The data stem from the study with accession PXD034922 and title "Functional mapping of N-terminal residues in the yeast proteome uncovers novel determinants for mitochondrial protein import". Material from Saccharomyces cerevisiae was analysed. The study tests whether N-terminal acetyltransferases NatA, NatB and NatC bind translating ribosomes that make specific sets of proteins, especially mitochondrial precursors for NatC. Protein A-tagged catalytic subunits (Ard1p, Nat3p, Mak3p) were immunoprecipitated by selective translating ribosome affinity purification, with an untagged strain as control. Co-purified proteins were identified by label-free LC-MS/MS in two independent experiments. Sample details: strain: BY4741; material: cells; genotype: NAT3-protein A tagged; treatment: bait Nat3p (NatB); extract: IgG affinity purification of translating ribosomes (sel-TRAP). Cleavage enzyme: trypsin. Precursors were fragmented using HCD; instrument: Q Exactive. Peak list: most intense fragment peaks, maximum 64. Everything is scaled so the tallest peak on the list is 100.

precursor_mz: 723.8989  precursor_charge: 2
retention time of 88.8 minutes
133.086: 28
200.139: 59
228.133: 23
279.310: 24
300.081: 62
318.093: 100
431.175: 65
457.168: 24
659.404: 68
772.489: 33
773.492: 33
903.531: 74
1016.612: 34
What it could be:
  DSDILMLATNLLK [probable]
PTMs: none
Chemical formula: C63H111N15O21S
Share of listed intensity explained: 83%
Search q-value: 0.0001
Labelled peaks:
* 318.09 = b(3)
* 903.53 = y(8)
* 659.40 = y(6)
* 431.18 = b(4)
* 300.08 = b(3)-18
* 200.14 = internal NL-28
* 1016.61 = y(9)
* 772.49 = y(7)
* 228.13 = internal NL